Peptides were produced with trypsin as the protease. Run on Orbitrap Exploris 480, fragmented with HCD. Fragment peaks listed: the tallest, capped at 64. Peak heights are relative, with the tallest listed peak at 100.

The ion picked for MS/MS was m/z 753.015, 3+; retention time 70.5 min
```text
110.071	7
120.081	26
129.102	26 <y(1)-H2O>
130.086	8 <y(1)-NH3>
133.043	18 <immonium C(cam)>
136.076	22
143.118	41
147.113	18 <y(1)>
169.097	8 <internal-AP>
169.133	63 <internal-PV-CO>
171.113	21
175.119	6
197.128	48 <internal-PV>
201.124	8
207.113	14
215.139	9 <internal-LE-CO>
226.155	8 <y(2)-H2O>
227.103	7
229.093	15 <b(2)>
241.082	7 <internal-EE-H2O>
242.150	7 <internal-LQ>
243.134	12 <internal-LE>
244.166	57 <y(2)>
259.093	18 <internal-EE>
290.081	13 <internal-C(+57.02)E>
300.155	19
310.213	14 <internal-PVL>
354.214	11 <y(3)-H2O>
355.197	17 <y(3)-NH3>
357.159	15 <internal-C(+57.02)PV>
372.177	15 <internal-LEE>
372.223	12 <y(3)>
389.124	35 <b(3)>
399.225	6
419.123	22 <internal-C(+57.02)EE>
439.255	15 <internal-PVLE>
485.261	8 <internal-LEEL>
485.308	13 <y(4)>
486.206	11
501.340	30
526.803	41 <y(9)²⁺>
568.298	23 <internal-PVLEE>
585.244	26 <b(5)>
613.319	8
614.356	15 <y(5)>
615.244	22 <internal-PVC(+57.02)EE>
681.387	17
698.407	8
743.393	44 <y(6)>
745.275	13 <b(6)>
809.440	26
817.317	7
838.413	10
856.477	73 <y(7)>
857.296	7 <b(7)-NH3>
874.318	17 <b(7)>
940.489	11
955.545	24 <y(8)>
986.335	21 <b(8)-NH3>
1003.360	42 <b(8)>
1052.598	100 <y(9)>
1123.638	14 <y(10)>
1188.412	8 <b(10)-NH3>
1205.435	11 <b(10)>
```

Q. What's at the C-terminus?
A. K, lysine.

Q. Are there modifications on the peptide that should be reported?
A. Yes, as follows: carbamidomethylation on C3 and carbamidomethylation on C6.

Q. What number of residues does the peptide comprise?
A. 19 residues in total.

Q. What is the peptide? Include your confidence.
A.
- NNC(+57.02)PVC(+57.02)EEMAPVLEELQPK [99%]

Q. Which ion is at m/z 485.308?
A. Ion y(4) is the peak at m/z 485.308: the last 4 residues (LQPK), charge 1+.